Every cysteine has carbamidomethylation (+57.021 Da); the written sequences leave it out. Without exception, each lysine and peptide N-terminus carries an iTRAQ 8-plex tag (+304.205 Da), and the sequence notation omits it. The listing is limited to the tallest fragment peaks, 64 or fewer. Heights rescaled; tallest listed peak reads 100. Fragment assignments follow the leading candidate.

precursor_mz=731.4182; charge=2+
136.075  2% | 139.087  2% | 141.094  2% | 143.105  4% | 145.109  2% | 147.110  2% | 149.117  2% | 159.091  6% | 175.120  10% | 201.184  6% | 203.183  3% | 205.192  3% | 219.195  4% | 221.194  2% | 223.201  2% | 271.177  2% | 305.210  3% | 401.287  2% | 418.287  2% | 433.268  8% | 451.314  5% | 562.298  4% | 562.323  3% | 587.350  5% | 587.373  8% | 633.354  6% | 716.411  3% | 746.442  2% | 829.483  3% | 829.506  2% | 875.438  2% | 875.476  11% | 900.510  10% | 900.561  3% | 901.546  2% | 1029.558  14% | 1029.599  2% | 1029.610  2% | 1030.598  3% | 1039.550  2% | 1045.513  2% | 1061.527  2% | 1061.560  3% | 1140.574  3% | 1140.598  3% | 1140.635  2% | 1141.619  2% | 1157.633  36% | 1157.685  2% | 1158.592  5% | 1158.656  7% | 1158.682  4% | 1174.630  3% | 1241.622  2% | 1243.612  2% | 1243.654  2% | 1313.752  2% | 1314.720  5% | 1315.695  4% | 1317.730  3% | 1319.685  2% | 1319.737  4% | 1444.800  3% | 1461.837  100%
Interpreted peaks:
175.12: y1 +R
401.29: y3 +LI
587.37: y4 +W
716.41: y5 +E
829.48: y6 +L
1029.56: y8 +EA
433.27: b1 +Q
562.32: b2 +E
633.35: b3 +A
746.44: b4 +L
875.48: b5 +E
1061.56: b6 +W
1174.63: b7 +L
271.18: y2-NH3
1157.63: b7-NH3
1461.84: precursor
159.09: immonium W
Candidates, best first:
- QEALEWLIR (secure, 99%)
Modified residues: only the fixed ones
Chemical formula: C60[13C]7H108N17[15N]O18
Calculated monoisotopic mass: 1460.8294 Da
Matched intensity: 60%
Bonds covered: 8 of 8
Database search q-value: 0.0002
Taxon: Felis catus

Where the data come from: Sample origin: Felis catus. Recorded for this sample: time: 7 days post-infection. Protease used: trypsin. Mass spectrometer: TripleTOF 5600.